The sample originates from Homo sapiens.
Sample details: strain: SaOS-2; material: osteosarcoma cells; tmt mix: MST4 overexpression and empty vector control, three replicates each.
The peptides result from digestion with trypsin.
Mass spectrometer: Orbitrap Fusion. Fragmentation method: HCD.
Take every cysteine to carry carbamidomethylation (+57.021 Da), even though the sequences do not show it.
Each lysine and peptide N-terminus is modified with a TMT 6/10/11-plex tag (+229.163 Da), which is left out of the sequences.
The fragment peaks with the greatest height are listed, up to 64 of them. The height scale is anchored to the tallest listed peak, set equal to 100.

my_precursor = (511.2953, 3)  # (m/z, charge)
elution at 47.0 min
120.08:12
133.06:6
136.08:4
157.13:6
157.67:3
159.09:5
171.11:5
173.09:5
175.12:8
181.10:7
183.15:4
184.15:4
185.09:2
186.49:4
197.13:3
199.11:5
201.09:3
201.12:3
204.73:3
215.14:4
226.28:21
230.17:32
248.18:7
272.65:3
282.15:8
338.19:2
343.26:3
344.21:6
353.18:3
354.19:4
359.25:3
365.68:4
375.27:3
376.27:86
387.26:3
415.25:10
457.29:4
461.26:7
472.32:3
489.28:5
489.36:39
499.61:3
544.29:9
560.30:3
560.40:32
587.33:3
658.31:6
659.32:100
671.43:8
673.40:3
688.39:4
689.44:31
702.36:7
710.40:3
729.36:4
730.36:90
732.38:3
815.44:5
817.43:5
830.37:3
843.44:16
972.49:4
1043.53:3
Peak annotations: internal AE-CO 173.09 | internal AE 201.09 | cleaved tag 230.17 | b_1 344.21 | y_1-NH3 359.25 | y_1 376.27 | a_2 387.26 | b_2 415.25 | y_2 489.36 | b_3 544.29 | y_3 560.40 | b_4 659.32 | y_4-H2O 671.43 | y_4 689.44 | a_5 702.36 | b_5 730.36 | a_6 815.44 | b_6 843.44 | b_7 972.49 | b_8 1043.53
Assignment: NAEN[Deamidated]AIEALK [99%]
Modified residues: deamidation on N4
Chemical formula: C61[13C]8H116N14[15N]2O22
Calculated monoisotopic mass: 1530.8659 Da
Error: -1.2 ppm
Share of listed intensity explained: 71%
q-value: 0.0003